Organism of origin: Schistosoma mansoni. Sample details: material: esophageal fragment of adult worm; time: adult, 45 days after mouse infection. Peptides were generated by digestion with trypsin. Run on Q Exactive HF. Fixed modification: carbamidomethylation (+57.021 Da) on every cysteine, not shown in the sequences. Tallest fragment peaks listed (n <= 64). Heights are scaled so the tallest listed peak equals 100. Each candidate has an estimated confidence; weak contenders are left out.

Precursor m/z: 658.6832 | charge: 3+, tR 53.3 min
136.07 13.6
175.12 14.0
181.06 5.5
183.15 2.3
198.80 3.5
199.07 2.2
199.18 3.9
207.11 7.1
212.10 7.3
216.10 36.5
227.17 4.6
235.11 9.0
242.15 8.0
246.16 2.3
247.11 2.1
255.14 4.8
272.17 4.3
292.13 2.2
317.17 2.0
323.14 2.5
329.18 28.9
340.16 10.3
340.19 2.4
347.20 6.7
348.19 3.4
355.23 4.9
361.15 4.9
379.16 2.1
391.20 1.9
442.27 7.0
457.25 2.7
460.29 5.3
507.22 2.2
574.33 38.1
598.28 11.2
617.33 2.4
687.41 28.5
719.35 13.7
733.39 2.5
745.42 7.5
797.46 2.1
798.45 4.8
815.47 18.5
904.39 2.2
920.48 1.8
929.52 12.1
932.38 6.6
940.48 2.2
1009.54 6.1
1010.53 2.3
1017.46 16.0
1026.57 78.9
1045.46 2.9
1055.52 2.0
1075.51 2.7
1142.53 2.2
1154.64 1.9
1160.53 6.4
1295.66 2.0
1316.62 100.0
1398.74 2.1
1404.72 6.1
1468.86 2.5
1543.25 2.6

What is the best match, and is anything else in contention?
SQLIQYSQPNQINLTAR
Match confidence: almost certain

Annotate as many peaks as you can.
ion	m/z
y1	175.12
y2	246.16
y3	347.20
y4	460.29
y5	574.33
y6	687.41
y7	815.47
y8	929.52
y9	1026.57
y12	1404.72
b2	216.10
b3	329.18
b4	442.27
b6	733.39
y7-H2O	797.46
y7-NH3	798.45
y9-NH3	1009.54
b2-NH3	199.07
int. LI-CO	199.18
int. PN	212.10
int. LI	227.17
int. QL	242.15
int. QY	292.13
int. QPN	340.16
int. QLI	355.23
int. QYS-H2O	361.15
int. QYS	379.16
int. QYSQ	507.22
immonium Y	136.07

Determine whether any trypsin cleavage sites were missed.
No missed cleavages.